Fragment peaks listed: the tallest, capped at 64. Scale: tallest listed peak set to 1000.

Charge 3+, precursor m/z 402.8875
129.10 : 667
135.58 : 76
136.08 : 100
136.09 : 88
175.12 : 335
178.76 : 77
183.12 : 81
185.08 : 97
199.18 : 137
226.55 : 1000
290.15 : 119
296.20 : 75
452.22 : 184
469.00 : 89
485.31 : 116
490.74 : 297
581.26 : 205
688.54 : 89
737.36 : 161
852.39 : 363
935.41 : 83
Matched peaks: 175.12 is y1 +R | 452.22 is y3 +NY | 581.26 is y4 +E | 737.36 is y6 +GV | 852.39 is y7 +D | 490.74 is y8++ +K | 199.18 is a2 | 136.08 is imm(Y)
Best candidate: IIKDGVENYR - very strong
Modified residues: none | Molecular formula: C53H87N15O17 | Theoretical neutral mass: 1205.6404 Da | Precursor mass error: +0.2 ppm | Matched intensity: 40% | Backbone bonds with an ion: 6 of 9 | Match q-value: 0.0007 | Neutral mass: 1205.641 Da

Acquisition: Source organism: Fervidobacterium changbaicum. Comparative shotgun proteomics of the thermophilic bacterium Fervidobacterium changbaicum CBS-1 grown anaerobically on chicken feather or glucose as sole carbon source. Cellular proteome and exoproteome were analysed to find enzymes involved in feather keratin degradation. Proteins were proteolysed with trypsin. Spectrometer: Orbitrap Exploris 480.